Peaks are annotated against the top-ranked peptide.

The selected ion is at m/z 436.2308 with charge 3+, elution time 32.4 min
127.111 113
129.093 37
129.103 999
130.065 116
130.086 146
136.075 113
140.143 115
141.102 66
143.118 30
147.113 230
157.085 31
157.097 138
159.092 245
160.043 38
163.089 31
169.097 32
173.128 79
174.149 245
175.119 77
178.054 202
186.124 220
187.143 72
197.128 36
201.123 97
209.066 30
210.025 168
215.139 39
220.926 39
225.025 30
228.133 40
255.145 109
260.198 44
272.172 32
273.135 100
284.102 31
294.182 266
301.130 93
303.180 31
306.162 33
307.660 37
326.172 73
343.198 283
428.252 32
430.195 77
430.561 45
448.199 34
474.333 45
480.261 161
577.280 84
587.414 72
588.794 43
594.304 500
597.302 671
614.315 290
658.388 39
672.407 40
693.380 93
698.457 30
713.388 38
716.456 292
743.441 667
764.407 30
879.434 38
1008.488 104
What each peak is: [(147.113, "y1 +K"), (294.182, "y2 +F"), (480.261, "y3 +W"), (594.304, "y4 +N"), (693.380, "y5 +V"), (764.407, "y6 +A"), (879.434, "y7 +D"), (1008.488, "y8 +E"), (597.302, "y10++ +GK"), (428.252, "b4"), (614.315, "b6 +DA"), (307.660, "b6++"), (713.388, "b7 +V"), (129.103, "y1-H2O"), (130.086, "y1-NH3"), (577.280, "y4-NH3"), (588.794, "y10-NH3++"), (141.102, "b3-H2O++"), (143.118, "a2"), (430.561, "precursor-NH3+++"), (430.195, "internal GKED"), (448.199, "internal NWF"), (159.092, "Imm-W")]
Peptide candidates:
1. IGKEDAVNWFK	0.99
Molecular formula: C61H91N15O17
Calculated mass: 1305.6717 Da
Intensity explained: 51%
Backbone bonds with an ion: 9 of 10
Species: Dictyostelium discoideum
Measured neutral mass: 1305.671 Da

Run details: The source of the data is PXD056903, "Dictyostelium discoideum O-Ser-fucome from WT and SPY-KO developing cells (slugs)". Species: Dictyostelium discoideum. Experimental condition: strain: AX3; genotype: wild type; treatment: immunoprecipitation with anti-O-Ser-fucose antibody; extract: anti-FOS immunoprecipitate. Digested with trypsin. For these measurements the instrument was Q Exactive Plus and fragmentation was done by HCD.